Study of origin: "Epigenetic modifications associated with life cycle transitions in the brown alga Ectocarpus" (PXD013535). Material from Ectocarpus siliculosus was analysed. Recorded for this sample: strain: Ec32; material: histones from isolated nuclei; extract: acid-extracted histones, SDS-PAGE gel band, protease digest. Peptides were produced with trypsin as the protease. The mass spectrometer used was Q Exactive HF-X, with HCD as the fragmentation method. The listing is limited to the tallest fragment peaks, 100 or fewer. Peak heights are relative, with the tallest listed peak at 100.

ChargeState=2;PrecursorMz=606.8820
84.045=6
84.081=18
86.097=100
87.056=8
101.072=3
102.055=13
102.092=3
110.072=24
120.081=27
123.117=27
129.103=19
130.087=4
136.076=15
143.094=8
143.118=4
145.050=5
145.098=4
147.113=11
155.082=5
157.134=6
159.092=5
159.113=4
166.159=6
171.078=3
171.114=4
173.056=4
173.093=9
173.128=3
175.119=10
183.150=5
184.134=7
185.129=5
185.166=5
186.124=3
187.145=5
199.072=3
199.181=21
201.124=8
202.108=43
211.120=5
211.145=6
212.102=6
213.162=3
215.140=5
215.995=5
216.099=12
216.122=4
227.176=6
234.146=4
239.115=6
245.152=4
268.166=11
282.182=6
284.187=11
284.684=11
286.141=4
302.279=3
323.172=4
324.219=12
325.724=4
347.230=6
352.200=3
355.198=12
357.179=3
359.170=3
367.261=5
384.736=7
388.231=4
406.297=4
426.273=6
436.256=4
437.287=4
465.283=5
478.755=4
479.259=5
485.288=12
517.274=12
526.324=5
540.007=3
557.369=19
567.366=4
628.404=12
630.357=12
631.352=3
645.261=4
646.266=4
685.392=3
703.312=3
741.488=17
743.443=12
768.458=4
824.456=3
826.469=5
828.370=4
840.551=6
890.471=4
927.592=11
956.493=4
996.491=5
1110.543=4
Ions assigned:
Imm-K-NH3: 84.081
Imm-L/I: 86.097
y1-H2O: 129.103
y1-NH3: 130.087
a2: 145.098
y1: 147.113
b2-H2O: 155.082
b2: 173.093
y2: 234.146
b3-H2O: 268.166
IAP internal: 282.182
y3: 347.230
b4-H2O: 355.198
y5: 557.369
y6: 628.404
y7: 741.488
y8: 840.551
y9: 927.592
Hits:
1) ATLSVIAPLLSK (firm, 99%)
Modified residues: none
Monoisotopic mass: 1211.7489 Da
Precursor mass error: +0.4 ppm
Matched intensity: 32%
Protein's organism: Ectocarpus siliculosus
Observed mass: 1211.749 Da
Order not fixed by the main ion series: A1-T2, P8-L9
Apparently also in the isolation window: IADGLGDGEVM(ox)LLENVR (3+), giving y1 175.119, b2 185.129, b4 357.179, y3 388.231, y4 517.274, y5 630.357, y6 743.443, b9 828.370